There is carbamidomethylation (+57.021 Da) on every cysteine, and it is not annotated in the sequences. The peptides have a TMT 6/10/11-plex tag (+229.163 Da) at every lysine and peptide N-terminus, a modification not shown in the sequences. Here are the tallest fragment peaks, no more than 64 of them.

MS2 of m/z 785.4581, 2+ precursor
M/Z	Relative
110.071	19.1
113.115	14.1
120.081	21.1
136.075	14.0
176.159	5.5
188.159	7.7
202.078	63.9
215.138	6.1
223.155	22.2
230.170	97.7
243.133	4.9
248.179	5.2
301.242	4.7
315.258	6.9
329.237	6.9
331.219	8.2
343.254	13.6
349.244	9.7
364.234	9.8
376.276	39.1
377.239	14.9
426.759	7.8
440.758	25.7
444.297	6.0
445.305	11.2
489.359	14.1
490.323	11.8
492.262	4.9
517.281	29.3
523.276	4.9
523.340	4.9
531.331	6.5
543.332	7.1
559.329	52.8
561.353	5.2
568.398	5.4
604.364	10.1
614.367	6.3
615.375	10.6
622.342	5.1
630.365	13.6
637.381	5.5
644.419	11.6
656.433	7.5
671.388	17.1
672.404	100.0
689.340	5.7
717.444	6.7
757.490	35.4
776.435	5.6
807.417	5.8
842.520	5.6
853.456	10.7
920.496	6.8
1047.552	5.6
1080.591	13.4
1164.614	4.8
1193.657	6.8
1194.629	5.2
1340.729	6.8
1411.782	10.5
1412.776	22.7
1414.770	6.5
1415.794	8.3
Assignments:
Imm-F: 120.081
tag ion: 230.170
a1: 349.244
y1: 376.276
b1: 377.239
b2: 490.323
y2: 523.340
b4: 604.364
y3: 637.381
b5: 717.444
parent-H2O++: 776.435
y5: 853.456
b8: 1047.552
y8: 1080.591
y9: 1193.657
b9: 1194.629
Call: FLGGISENFK, 0.99
PTMs: only the fixed ones | Calculated monoisotopic mass: 1568.8968 Da | Intensity explained: 28% | Observed mass: 1568.902 Da | Termini: one end was not made by the enzyme

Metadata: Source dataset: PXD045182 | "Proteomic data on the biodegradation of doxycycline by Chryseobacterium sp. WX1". Organism(s): Chryseobacterium sp. P567. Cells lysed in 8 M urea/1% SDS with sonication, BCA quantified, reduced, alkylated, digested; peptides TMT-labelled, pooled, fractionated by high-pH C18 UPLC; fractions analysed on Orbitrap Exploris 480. The sample: strain: WX1; material: cells; time: 24 h; medium: doxycycline degradation medium. Proteolytic enzyme: trypsin. Measured on Orbitrap Exploris 480 (HCD).